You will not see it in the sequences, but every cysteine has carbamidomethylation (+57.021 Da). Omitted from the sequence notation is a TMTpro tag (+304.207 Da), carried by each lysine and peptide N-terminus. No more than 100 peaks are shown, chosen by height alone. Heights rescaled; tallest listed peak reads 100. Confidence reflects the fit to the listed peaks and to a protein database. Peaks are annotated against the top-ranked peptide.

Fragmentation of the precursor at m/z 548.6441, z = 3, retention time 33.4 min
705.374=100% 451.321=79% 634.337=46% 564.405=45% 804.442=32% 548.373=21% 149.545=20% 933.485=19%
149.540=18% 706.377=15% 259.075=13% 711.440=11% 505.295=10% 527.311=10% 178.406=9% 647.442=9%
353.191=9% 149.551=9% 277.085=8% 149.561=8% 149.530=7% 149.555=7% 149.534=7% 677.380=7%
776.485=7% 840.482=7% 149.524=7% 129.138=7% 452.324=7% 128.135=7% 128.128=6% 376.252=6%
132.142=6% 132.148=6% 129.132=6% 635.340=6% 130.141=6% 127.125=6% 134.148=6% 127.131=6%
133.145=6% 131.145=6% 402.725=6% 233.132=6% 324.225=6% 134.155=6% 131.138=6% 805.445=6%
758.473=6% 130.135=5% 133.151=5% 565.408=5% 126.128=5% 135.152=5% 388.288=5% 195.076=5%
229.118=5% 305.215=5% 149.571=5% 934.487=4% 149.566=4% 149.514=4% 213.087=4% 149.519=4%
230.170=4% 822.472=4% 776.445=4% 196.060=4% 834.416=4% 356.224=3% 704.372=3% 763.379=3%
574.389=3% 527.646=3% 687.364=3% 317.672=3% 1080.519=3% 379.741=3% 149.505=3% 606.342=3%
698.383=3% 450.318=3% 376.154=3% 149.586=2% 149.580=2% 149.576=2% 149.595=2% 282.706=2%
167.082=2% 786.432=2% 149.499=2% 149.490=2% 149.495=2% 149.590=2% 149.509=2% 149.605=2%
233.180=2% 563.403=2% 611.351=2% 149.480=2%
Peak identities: 451.321 (y(1) +K) | 564.405 (y(2) +L) | 282.706 (y(2)++) | 711.440 (y(3) +M(+15.99)) | 356.224 (y(3)++) | 840.482 (y(4) +E) | 376.252 (b(1) +A) | 505.295 (b(2) +E) | 634.337 (b(3) +E) | 705.374 (b(4) +A) | 804.442 (b(5) +V) | 933.485 (b(6) +E) | 1080.519 (b(7) +M(+15.99)) | 647.442 (y(3)-CH4SO) | 324.225 (y(3)-CH4SO++) | 776.485 (y(4)-CH4SO) | 822.472 (y(4)-H2O) | 687.364 (b(4)-H2O) | 786.432 (b(5)-H2O) | 606.342 (a(3)) | 677.380 (a(4)) | 776.445 (a(5)) | 527.311 (prec-CH4SO+++) | 229.118 (internal-VE) | 259.075 (internal-EM(+15.99)-H2O) | 277.085 (internal-EM(+15.99)) | 376.154 (internal-VEM(+15.99)) | 305.215 (cleaved tag) | 126.128 (tag reporter) | 127.125 (tag reporter) | 127.131 (tag reporter) | 128.128 (tag reporter) | 128.135 (tag reporter) | 129.132 (tag reporter) | 129.138 (tag reporter) | 130.135 (tag reporter) | 130.141 (tag reporter) | 131.138 (tag reporter) | 131.145 (tag reporter) | 132.142 (tag reporter) | 132.148 (tag reporter) | 133.145 (tag reporter) | 133.151 (tag reporter) | 134.148 (tag reporter) | 134.155 (tag reporter) | 135.152 (tag reporter) | 452.324 (y(1) isotope) | 527.646 (prec-CH4SO+++ isotope) | 565.408 (y(2) isotope) | 635.340 (b(3) isotope) | 706.377 (b(4) isotope) | 805.445 (b(5) isotope) | 934.487 (b(6) isotope)
Matches:
1. AEEAVEM(+15.99)LK 0.99
Formula: C59[13C]14H124N12[15N]4O23S
Monoisotopic mass: 1642.9097 Da
Error: +0.5 ppm
Share of listed intensity explained: 72%
Protein: tRNA-specific adenosine deaminase 2 (ADAT2, Q7Z6V5)
Taxon: Homo sapiens
Order not fixed by the main ion series: none

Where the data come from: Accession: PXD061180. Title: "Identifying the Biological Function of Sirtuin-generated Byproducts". Source species: Homo sapiens. Proteolysis: trypsin. Instrument and fragmentation method: Orbitrap Fusion Lumos, HCD.